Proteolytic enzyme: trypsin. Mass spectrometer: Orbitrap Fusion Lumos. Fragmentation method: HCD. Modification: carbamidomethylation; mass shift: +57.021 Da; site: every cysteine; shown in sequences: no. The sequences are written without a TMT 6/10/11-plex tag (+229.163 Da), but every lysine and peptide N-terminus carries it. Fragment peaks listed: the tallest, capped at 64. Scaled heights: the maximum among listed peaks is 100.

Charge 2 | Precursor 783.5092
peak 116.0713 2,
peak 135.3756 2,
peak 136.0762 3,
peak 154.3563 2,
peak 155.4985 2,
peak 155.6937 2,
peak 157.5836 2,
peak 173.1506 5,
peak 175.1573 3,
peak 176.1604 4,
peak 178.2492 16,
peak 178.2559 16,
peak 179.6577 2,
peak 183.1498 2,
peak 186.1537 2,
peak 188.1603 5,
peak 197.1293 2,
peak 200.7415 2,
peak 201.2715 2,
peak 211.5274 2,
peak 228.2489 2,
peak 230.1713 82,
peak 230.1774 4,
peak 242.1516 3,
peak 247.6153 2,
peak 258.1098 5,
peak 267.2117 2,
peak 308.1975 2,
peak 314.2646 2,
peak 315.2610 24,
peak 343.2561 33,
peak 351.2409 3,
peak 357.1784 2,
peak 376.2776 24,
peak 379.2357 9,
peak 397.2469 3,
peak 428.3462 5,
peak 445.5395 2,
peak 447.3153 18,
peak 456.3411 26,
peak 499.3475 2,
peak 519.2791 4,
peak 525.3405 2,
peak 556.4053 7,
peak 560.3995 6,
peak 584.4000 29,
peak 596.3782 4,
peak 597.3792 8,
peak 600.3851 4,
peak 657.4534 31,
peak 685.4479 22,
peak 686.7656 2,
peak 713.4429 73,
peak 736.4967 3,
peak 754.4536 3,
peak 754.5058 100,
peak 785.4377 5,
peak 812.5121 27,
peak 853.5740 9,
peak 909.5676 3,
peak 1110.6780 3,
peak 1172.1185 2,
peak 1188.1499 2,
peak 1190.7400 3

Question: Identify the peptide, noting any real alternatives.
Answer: LLQEVPPLAK - near certain, 99%

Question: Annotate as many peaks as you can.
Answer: 197.1293 -> VP internal, 230.1713 -> cleaved tag, 242.1516 -> LQ internal, 258.1098 -> QE internal, 308.1975 -> PPL internal, 315.2610 -> a1, 343.2561 -> b1, 357.1784 -> QEV internal, 376.2776 -> y1, 379.2357 -> PPLA internal, 428.3462 -> a2, 447.3153 -> y2, 456.3411 -> b2, 556.4053 -> a3, 560.3995 -> y3, 584.4000 -> b3, 657.4534 -> y4, 685.4479 -> a4, 713.4429 -> b4, 754.5058 -> y5, 812.5121 -> b5, 853.5740 -> y6, 909.5676 -> b6, 1110.6780 -> y8, 1190.7400 -> b9

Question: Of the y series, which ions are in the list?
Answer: y1, y2, y3, y4, y5, y6 and y8.

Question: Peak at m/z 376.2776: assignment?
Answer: m/z 376.2776 is y1: the last residue (K), charge 1+.